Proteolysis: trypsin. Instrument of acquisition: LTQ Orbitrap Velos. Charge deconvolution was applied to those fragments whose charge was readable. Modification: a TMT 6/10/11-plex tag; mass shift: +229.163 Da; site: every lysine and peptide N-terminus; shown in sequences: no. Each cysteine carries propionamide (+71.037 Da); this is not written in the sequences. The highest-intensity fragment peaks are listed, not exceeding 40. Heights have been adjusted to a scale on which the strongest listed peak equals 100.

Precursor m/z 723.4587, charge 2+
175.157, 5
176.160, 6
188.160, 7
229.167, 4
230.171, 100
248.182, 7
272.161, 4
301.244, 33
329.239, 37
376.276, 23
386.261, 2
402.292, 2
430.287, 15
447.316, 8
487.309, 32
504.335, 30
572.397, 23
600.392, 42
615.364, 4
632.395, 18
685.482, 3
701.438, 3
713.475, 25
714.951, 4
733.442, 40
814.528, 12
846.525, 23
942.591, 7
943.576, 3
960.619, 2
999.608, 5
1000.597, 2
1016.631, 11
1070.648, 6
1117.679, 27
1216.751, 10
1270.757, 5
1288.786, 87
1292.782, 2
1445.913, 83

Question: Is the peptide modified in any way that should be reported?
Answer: Modifications to report: none.

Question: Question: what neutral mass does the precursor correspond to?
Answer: Subtract 1.00728 from the m/z and multiply the result by 2: 1444.903 Da.

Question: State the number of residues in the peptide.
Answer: Residues: 10.

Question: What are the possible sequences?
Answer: VTGIITQGAK
Estimated probability: 99%

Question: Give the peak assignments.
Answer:
230.171	cleaved tag
1445.913	prec
600.392	b4
733.442	y5
329.239	b1
301.244	a1
487.309	b3
504.335	y3
1117.679	y9
713.475	b5
572.397	a4
376.276	y1
846.525	y6
632.395	y4
430.287	b2
814.528	b6
1016.631	y8
447.316	y2
942.591	b7
1070.648	b9
999.608	b8
714.951	prec-NH3++
615.364	y4-NH3
272.161	internal-TGI
685.482	a5
402.292	a2